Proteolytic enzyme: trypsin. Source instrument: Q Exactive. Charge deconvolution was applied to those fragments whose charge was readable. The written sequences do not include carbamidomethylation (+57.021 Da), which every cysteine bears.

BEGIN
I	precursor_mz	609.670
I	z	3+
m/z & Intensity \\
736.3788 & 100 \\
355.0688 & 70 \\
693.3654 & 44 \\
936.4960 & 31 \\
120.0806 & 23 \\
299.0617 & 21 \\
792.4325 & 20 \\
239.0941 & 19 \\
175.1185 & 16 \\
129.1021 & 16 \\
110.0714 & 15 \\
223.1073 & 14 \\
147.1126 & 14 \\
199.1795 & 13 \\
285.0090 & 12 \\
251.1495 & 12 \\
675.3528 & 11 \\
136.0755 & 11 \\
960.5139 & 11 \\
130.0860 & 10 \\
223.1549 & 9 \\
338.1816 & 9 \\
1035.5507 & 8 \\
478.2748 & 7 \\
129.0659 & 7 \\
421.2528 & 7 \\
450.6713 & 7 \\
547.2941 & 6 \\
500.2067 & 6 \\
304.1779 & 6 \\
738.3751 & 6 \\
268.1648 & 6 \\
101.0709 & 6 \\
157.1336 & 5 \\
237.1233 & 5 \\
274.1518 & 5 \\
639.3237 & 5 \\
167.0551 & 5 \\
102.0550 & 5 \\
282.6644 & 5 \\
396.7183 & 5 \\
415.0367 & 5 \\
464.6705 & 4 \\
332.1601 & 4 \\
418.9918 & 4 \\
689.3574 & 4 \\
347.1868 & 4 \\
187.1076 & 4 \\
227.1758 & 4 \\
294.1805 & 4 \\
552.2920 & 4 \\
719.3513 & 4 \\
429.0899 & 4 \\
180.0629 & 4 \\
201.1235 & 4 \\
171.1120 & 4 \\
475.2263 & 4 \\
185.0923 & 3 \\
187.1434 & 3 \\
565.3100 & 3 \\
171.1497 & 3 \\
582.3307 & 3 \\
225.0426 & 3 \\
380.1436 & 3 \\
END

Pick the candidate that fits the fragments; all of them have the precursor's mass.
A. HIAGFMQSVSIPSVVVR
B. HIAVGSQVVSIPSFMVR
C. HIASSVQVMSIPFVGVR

Which one? B, HIAVGSQVVSIPSFMVR. Tally of matched b and y ions: 2 for A, 15 for B and 2 for C.

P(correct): 99%
Fragment matches:
736.3788 → y6
693.3654 → b7
936.4960 → y8
120.0806 → imm(F)
792.4325 → b8
175.1185 → y1
110.0714 → imm(H)
251.1495 → b2
675.3528 → y12^2
960.5139 → b10-18
223.1549 → a2
338.1816 → b7-18^2
1035.5507 → y9
478.2748 → b5
421.2528 → b4
547.2941 → b6-18
304.1779 → b3-18
101.0709 → imm(Q)
274.1518 → b6-18^2
639.3237 → y5
396.7183 → b8^2
332.1601 → internal PSF
347.1868 → b7^2
187.1076 → internal VS
552.2920 → y4
719.3513 → y6-17
201.1235 → internal SI
171.1120 → internal AV
185.0923 → internal PS
565.3100 → b6